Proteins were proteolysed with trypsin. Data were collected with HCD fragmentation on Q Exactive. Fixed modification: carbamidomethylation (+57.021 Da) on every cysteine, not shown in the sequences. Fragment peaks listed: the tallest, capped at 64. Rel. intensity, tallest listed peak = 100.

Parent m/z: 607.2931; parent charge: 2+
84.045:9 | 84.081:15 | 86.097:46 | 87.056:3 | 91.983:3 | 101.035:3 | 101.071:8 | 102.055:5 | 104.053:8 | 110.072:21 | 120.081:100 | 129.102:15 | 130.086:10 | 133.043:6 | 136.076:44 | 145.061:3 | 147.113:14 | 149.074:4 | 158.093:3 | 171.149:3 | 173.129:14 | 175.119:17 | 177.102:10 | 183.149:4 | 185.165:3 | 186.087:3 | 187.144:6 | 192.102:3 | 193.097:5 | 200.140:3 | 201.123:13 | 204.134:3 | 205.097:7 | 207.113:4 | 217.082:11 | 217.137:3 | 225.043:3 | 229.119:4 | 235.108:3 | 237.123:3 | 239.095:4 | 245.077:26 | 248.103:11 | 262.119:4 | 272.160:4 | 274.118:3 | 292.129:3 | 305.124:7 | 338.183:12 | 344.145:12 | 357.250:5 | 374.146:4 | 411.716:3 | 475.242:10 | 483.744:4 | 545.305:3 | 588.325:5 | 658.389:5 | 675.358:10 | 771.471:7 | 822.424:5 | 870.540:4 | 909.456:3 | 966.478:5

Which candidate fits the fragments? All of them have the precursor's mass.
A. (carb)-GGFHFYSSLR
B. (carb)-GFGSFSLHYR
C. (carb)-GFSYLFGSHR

B ((carb)-GFGSFSLHYR). Matches among the b and y ions: 4 for A, 13 for B and 5 for C.

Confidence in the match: 85%
Matched peaks:
m/z 175.119: y1 +R
m/z 338.183: y2 +Y
m/z 475.242: y3 +H
m/z 588.325: y4 +L
m/z 675.358: y5 +S
m/z 822.424: y6 +F
m/z 411.716: y6++
m/z 909.456: y7 +S
m/z 966.478: y8 +G
m/z 483.744: y8++
m/z 101.035: b1 +(carb)-G
m/z 248.103: b2 +F
m/z 305.124: b3 +G
m/z 158.093: y1-NH3
m/z 374.146: b4-H2O
m/z 145.061: internal GS
m/z 173.129: internal SL-CO
m/z 177.102: internal FG-CO
m/z 201.123: internal SL
m/z 205.097: internal FG
m/z 207.113: internal SF-CO
m/z 235.108: internal SF
m/z 274.118: internal FGS-H2O
m/z 292.129: internal FGS
m/z 86.097: imm(L/I)
m/z 110.072: imm(H)
m/z 120.081: imm(F)
m/z 136.076: imm(Y)